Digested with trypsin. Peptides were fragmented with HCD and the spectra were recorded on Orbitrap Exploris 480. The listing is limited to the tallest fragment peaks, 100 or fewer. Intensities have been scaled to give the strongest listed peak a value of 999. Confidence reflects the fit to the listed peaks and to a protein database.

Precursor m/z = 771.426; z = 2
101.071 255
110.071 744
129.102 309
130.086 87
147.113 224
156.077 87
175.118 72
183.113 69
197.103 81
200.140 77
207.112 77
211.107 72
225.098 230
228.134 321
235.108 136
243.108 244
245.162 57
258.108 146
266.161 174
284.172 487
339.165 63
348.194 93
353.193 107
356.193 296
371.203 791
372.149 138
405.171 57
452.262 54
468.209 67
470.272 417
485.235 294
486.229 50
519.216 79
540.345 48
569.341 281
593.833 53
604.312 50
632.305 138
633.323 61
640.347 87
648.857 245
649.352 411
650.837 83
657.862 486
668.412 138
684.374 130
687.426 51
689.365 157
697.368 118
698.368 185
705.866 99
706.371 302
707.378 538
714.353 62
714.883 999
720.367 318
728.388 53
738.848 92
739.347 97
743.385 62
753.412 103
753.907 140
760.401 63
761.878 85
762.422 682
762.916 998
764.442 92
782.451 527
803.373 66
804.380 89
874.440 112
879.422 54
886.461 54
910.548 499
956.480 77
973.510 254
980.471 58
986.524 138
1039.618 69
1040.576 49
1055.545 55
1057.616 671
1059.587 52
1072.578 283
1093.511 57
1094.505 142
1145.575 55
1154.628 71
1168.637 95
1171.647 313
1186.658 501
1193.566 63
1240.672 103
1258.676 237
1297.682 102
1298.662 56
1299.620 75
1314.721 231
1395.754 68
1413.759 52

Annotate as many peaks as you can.
101.071 -> immonium Q; 110.071 -> immonium H; 129.102 -> y1-18; 130.086 -> y1-17; 147.113 -> y1; 197.103 -> internal SH-28; 200.140 -> a2; 211.107 -> b2-17; 225.098 -> internal SH; 228.134 -> b2; 243.108 -> internal NQ; 258.108 -> internal QE; 266.161 -> y2-18; 284.172 -> y2; 339.165 -> b3-17; 353.193 -> y3-18; 356.193 -> b3; 371.203 -> y3; 372.149 -> internal NQE; 452.262 -> y4-18; 468.209 -> b4-17; 470.272 -> y4; 485.235 -> b4; 519.216 -> internal NQEF; 569.341 -> y5; 593.833 -> y10^2+; 604.312 -> a5; 632.305 -> b5; 648.857 -> y11-18^2+; 649.352 -> y11-17^2+; 657.862 -> y11^2+; 668.412 -> y6; 689.365 -> b12-18^2+; 698.368 -> b12^2+; 706.371 -> y12-17^2+; 714.883 -> y12^2+; 760.401 -> b6; 762.422 -> prec-18^2+; 762.916 -> prec-17^2+; 764.442 -> y7-18; 782.451 -> y7; 874.440 -> b7; 910.548 -> y8; 956.480 -> b8-17; 973.510 -> b8; 1055.545 -> b9-17; 1057.616 -> y9; 1072.578 -> b9; 1154.628 -> b10-17; 1168.637 -> y10-18; 1171.647 -> b10; 1186.658 -> y10; 1240.672 -> b11-18; 1258.676 -> b11; 1297.682 -> y11-17; 1314.721 -> y11

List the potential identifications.
INQEFKNVVVSHK, probability 0.99

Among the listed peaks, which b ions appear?
b2, b3, b4, b5, b6, b7, b8, b9, b10, b11 and b12.

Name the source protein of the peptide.
Small ribosomal subunit protein bS1 (BT_4345, Q89ZN2, Bacteroides thetaiotaomicron), residues 181 to 193 (not unique: other genes encoding it, 9).

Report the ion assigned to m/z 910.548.
Peak at m/z 910.548, assigned y8: the last 8 residues (KNVVVSHK), charge 1+.